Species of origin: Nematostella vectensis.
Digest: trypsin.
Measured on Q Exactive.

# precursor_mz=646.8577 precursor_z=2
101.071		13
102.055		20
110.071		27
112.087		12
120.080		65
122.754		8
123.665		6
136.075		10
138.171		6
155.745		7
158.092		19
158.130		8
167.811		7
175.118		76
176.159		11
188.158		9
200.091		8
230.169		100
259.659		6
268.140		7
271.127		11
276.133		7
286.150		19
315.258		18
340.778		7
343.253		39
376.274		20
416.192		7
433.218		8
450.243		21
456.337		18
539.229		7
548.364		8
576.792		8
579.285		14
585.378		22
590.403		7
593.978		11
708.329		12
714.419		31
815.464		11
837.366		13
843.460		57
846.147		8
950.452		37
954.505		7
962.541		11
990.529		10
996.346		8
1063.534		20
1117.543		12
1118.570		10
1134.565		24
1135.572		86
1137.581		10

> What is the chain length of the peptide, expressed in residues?
It has 8 residues.

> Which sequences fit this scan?
(+229.16)-ILEEEFQR
Reliability: 99%
Next best: -

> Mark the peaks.
175.118 y1+
450.243 y3+
579.285 y4+
708.329 y5+
837.366 y6+
950.452 y7+
343.253 b1+
456.337 b2+
585.378 b3+
714.419 b4+
843.460 b5+
990.529 b6+
158.092 y1-NH3+
286.150 y2-NH3+
433.218 y3-NH3+
315.258 a1+
815.464 a5+
962.541 a6+
276.133 int. FQ
101.071 imm(Q)
102.055 imm(E)
112.087 imm(R-NH3)
120.080 imm(F)
230.169 intact tag

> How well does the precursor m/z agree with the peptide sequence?
Theoretical m/z = 646.8560, thus error = +2.6 ppm.

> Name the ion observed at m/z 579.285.
m/z 579.285 is identified as y4+, representing the last 4 residues (EFQR), charge 1+.

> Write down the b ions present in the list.
b1, b2, b3, b4, b5 and b6.

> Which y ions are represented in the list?
y1, y3, y4, y5, y6 and y7.